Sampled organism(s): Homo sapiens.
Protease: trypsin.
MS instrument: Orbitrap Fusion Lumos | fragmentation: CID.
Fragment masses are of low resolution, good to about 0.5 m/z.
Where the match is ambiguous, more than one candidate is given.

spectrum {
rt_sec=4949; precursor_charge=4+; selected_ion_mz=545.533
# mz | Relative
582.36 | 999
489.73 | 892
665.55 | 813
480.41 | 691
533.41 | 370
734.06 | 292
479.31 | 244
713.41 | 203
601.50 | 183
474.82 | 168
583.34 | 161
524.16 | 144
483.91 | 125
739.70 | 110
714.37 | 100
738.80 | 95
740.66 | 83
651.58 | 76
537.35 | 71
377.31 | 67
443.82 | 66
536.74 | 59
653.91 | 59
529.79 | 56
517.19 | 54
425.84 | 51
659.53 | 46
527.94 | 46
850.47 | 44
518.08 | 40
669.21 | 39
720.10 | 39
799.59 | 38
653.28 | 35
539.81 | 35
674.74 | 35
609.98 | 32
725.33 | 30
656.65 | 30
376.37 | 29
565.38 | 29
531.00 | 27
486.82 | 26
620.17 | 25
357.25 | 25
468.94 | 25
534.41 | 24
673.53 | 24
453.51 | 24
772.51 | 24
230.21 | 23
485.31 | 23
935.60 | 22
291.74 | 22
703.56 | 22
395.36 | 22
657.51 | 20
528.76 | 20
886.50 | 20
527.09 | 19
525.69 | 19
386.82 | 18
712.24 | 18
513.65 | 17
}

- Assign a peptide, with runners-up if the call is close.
  [TMT6plex]-DRPINFTQQHMPYFR [confident, 99%]

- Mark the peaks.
  y3 (485.31); y4 (582.36); y5 (713.41); y6 (850.47); y7^2+ (489.73); b7^2+ (537.35); b8^2+ (601.50); b9^2+ (665.55); b10^2+ (734.06); b11^2+ (799.59); b11^3+ (533.41); y4 M+1 (583.34); y5 M+1 (714.37)

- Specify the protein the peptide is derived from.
  Sentrin-specific protease 1 (SENP1, Q9P0U3), residues 617 to 631.